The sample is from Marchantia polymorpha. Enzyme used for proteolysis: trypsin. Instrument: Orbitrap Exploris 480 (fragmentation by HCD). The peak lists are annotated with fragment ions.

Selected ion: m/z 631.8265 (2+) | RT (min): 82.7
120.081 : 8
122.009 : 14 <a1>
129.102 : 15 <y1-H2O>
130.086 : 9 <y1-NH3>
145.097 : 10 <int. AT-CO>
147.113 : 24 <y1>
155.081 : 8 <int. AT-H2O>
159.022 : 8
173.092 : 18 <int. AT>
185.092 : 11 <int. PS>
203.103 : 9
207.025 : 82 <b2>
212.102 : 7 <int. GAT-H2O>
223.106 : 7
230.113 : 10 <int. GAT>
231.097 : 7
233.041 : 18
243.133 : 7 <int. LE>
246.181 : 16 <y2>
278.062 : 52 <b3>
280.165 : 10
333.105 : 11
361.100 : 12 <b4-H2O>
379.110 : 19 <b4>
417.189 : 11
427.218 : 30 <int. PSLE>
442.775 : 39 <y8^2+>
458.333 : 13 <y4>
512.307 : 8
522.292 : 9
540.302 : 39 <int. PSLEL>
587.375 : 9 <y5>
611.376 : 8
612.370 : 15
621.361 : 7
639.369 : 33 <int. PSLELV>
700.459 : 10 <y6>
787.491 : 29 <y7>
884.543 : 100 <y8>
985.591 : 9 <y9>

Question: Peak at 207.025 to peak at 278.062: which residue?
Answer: Observed 71.037, residue mass 71.037, matched to alanine (A).

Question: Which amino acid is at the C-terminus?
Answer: K, lysine.

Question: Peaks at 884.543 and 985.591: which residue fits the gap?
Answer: Between the peaks lies a gap of 101.048, matching threonine (T), for which the residue mass is 101.048.

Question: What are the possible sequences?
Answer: C[Methylthio]GATPSLELVVK
Assignment confidence: very strong, 99%

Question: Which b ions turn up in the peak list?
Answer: b2, b3 and b4.

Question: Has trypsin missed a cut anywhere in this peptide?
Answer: None present.